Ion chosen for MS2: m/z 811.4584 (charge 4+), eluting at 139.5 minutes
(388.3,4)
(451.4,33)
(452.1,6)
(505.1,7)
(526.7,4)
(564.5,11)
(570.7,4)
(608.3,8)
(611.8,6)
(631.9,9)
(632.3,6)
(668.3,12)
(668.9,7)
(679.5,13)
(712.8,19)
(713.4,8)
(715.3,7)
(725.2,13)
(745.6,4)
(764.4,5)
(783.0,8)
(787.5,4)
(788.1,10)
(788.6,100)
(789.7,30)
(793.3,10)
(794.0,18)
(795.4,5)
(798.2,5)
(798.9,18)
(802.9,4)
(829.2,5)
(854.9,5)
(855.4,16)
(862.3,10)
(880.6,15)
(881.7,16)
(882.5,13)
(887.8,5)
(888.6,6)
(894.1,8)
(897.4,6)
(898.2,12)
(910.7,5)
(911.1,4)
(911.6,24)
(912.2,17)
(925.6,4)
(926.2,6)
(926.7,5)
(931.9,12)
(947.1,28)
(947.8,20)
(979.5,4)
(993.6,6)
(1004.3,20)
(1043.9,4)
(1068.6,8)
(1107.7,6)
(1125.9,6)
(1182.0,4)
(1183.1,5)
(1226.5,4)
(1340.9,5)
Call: [TMTpro]-DK[TMTpro]GVDVIIEMLANENLSNDLK[TMTpro] (99%)
Modifications: a TMTpro tag on the N-terminus, a TMTpro tag on K2 and a TMTpro tag on K21
Molecular formula: C123[13C]21H243N29[15N]6O45S
Monoisotopic mass: 3241.8050 Da
Mass error: -0.1 ppm
Matched intensity: 36%
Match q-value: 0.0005
From protein: Quinone oxidoreductase (Cryz, P47199)
Residues: 217-237
Taxon: Mus musculus
Neutral mass: 3241.804 Da
Fragment matches:
y1 451.4
b4 2+ 505.1
y2 564.5
b7 2+ 668.3
y3 679.5
b8 2+ 725.2
y4 793.3
b10 2+ 855.4
y5 880.6
a3 881.7
y13 2+ 898.2
b11 2+ 911.6
b12 2+ 947.1
y6 993.6
b13 2+ 1004.3
b14 2+ 1068.6
y7 1107.7
b15 2+ 1125.9

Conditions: The sample was taken from Mus musculus. Recorded for this sample: material: retina; mixed conditions: nine mouse strains at 4, 12 and 18 months, both sexes, plus pooled carrier channel. The digest was prepared with trypsin. Peptides were fragmented with CID and the spectra were recorded on Orbitrap Eclipse. Fragment tolerance: 0.5 m/z.